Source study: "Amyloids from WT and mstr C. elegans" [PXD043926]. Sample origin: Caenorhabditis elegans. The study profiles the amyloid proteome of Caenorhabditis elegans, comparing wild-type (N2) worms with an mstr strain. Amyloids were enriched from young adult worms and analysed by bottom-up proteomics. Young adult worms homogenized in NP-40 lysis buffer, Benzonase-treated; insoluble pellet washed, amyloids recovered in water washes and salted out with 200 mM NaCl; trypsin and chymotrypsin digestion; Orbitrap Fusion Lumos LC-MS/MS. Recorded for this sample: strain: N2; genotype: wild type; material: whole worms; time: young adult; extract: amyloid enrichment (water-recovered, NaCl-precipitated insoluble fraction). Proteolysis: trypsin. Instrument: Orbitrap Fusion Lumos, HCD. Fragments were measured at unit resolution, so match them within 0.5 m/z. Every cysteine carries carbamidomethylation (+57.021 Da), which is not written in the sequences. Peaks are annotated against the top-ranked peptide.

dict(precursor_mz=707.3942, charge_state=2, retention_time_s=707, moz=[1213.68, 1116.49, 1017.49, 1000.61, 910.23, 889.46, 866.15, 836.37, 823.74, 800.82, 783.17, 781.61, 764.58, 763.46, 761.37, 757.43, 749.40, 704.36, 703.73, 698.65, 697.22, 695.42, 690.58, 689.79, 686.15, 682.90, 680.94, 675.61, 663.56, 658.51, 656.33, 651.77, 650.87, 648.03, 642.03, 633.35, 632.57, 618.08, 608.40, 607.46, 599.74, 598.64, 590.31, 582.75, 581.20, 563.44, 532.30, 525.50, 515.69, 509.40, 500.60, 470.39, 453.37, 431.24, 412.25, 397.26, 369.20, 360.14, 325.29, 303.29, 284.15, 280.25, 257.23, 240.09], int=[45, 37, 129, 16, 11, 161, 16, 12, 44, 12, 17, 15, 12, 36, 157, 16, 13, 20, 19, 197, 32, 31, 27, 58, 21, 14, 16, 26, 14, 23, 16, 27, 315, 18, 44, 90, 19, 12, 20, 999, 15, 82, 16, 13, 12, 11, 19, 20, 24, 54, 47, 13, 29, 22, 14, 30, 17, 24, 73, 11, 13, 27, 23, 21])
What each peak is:
360.14,y3 +GQR
431.24,y4 +A
532.30,y5 +T
633.35,y6 +T
761.37,y7 +Q
889.46,y8 +K
1017.49,y9 +Q
509.40,y9^2+
1116.49,y10 +V
1213.68,y11 +P
607.46,y11^2+
650.87,y12^2+ +S
397.26,b4
598.64,y11-H2O^2+
280.25,b3-H2O
763.46,b7-H2O
698.65,prec-H2O^2+
764.58,b7-H2O 13C
What it could be: {"ISPVQKQTTAGQR": "99%"}
Matched intensity: 71%
Bond coverage: 10 of 12
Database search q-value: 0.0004
Source protein: Small ribosomal subunit protein uS5 (rps-2, P51403)
Taxon: Caenorhabditis elegans
Residues the ladder does not order: G11-R13